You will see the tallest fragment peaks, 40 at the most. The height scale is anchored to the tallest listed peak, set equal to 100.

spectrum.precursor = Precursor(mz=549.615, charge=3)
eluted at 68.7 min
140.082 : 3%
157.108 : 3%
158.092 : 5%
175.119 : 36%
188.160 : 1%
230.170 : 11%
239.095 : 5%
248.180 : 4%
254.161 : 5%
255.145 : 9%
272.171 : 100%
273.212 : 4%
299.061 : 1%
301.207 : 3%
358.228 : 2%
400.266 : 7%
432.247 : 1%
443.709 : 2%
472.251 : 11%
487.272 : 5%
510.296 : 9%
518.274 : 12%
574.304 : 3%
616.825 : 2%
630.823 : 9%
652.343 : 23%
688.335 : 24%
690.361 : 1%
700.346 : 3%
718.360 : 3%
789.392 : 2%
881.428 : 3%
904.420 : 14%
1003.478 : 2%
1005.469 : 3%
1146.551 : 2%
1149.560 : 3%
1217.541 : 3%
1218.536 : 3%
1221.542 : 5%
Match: [TMT6plex]-AGESGSADTVRDPR (99%)
Calculated mass: 1645.8223 Da; Intensity explained: 74%; Bond coverage: 11 of 13; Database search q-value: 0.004; Measured neutral mass: 1645.823 Da; Termini: one end was not made by the enzyme; Residues whose order the peaks leave open: G5-S6, V10-R11
Peak identities:
140.082 : 3% (none)
157.108 : 3% (y1-H2O)
158.092 : 5% (y1-NH3)
175.119 : 36% (y1)
188.160 : 1% (none)
230.170 : 11% (whole tag)
239.095 : 5% (none)
248.180 : 4% (none)
254.161 : 5% (y2-H2O)
255.145 : 9% (y2-NH3)
272.171 : 100% (y2)
273.212 : 4% (a1)
299.061 : 1% (none)
301.207 : 3% (b1)
358.228 : 2% (b2)
400.266 : 7% (none)
432.247 : 1% (none)
443.709 : 2% (none)
472.251 : 11% (internal DTVR)
487.272 : 5% (b3)
510.296 : 9% (none)
518.274 : 12% (none)
574.304 : 3% (b4)
616.825 : 2% (none)
630.823 : 9% (b11++)
652.343 : 23% (none)
688.335 : 24% (b12++)
690.361 : 1% (a6)
700.346 : 3% (b6-H2O)
718.360 : 3% (b6)
789.392 : 2% (b7)
881.428 : 3% (none)
904.420 : 14% (b8)
1003.478 : 2% (none)
1005.469 : 3% (b9)
1146.551 : 2% (none)
1149.560 : 3% (none)
1217.541 : 3% (none)
1218.536 : 3% (none)
1221.542 : 5% (none)

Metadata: Sample source (organism): Homo sapiens. Experimental condition: material: lung tissue; clinical group: never-smoker lung adenocarcinoma without EGFR or ALK alteration; extract: tryptic peptides, high-pH reversed-phase fraction, global proteome; fraction: 4. Enzymatic digestion was performed using trypsin. Instrument = Q Exactive; fragmentation = HCD.